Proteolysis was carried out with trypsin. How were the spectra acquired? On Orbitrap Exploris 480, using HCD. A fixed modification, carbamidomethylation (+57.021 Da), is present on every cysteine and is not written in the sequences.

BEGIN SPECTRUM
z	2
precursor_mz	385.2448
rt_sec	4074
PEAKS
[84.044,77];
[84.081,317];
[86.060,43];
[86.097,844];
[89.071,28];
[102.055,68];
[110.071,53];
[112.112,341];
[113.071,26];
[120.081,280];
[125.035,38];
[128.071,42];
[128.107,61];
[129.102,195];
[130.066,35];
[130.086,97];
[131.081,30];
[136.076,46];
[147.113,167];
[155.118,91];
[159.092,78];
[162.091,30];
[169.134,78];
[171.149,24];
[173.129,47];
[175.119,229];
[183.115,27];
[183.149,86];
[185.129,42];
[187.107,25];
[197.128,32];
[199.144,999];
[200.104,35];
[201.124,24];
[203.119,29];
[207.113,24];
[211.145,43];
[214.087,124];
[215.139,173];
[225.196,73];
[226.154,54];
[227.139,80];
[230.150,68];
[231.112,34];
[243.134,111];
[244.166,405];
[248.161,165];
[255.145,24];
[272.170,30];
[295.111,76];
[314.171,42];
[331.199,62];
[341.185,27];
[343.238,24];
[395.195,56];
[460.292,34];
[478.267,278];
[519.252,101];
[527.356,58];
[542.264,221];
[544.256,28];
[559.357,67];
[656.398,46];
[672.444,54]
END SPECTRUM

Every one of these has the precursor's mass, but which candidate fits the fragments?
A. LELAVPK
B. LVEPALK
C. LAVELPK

Best fit: A

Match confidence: 0.95
What each peak is:
m/z 147.113: y1
m/z 244.166: y2
m/z 343.238: y3
m/z 527.356: y5
m/z 656.398: y6
m/z 243.134: b2
m/z 129.102: y1-H2O
m/z 130.086: y1-NH3
m/z 226.154: y2-H2O
m/z 227.139: y2-NH3
m/z 215.139: a2
m/z 314.171: internal-ELA
m/z 84.044: immonium E-H2O
m/z 84.081: immonium K-NH3
m/z 86.097: immonium L/I
m/z 102.055: immonium E